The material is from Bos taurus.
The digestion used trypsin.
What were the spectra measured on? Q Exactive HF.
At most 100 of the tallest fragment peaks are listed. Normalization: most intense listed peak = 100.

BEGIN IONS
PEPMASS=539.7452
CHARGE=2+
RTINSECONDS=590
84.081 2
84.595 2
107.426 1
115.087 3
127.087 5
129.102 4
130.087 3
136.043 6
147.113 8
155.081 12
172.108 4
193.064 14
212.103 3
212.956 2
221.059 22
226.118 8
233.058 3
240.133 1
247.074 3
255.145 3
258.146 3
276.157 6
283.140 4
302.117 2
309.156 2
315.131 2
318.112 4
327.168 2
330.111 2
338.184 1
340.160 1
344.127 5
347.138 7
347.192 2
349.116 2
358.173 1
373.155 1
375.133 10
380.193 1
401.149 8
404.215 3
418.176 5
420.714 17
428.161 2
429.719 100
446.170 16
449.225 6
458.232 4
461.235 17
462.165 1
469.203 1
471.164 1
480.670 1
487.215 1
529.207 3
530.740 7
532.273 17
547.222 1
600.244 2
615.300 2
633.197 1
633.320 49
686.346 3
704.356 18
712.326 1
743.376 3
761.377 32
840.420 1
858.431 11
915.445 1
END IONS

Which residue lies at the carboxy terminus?
Lysine (K).

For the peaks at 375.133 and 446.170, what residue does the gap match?
The separation is 71.037, consistent with alanine (A) at residue mass 71.037.

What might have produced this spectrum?
  M[+31.9898]GPGATAGGAEK: 90%

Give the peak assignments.
y10^2 (429.719), y7 (633.320), y9 (761.377), b2 (221.059), y8 (704.356), y10-18^2 (420.714), y6 (532.273), y5 (461.235), b5 (446.170), a2 (193.064), int. GP (155.081), y10 (858.431), b4 (375.133), int. PGA (226.118), y1 (147.113), a4 (347.138), p-18^2 (530.740), a1 (136.043), y11-18^2 (449.225), y2 (276.157), a5 (418.176), int. GP-28 (127.087), y1-18 (129.102), y11^2 (458.232), b3 (318.112), int. GPGA (283.140), y4 (404.215), y2-18 (258.146), y1-17 (130.087), int. GPG (212.103), b6-18 (529.207), y8-18 (686.346), imm K-17 (84.081), y3 (347.192), b7-18 (600.244), int. PGAT (327.168), b5-18 (428.161), int. GGAE (315.131), y11 (915.445), b6 (547.222), y10-18 (840.420)